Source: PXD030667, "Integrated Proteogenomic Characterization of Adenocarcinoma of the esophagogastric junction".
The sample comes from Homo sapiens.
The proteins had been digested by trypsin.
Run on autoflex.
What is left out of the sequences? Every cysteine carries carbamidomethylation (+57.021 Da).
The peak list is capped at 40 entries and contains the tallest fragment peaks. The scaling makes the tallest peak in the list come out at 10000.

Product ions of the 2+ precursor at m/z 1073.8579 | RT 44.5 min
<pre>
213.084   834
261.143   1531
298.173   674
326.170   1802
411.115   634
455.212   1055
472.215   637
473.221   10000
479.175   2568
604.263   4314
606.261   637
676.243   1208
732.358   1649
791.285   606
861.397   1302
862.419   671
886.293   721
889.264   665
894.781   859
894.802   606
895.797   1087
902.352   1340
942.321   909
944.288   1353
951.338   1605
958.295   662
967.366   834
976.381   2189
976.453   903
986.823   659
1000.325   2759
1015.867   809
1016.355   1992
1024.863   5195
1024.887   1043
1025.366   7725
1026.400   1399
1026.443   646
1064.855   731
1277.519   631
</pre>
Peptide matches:
  FSEDS[+79.9663]QDS[+79.9663]DDEKMPDLE: good, 95%
Modifications: phosphorylation on S5 and phosphorylation on S8 | Theoretical neutral mass: 2145.7011 Da | Mass error: +0.1 ppm | Share of listed intensity explained: 67% | Protein match: Isoform 4 of Prostaglandin E synthase 3 (PTGES3, Q15185-4) | Position in protein: 123-139 | Taxon: Homo sapiens
Ion assignments:
| m/z | ion |
|---|---|
| 213.084 | int(PD) |
| 261.143 | y_2 |
| 326.170 | int(PDL) |
| 455.212 | y_4-H2O |
| 473.221 | y_4 |
| 479.175 | b_4 |
| 604.263 | y_5 |
| 732.358 | y_6 |
| 791.285 | b_7-H3PO4 |
| 861.397 | y_7 |
| 889.264 | b_7 |
| 894.802 | b_15-H3PO4++ |
| 951.338 | b_16-H3PO4++ |
| 1000.325 | b_16++ |
| 1024.863 | parent-H3PO4++ |
| 1025.366 | parent-H3PO4++ iso1 |
| 1064.855 | parent-H2O++ |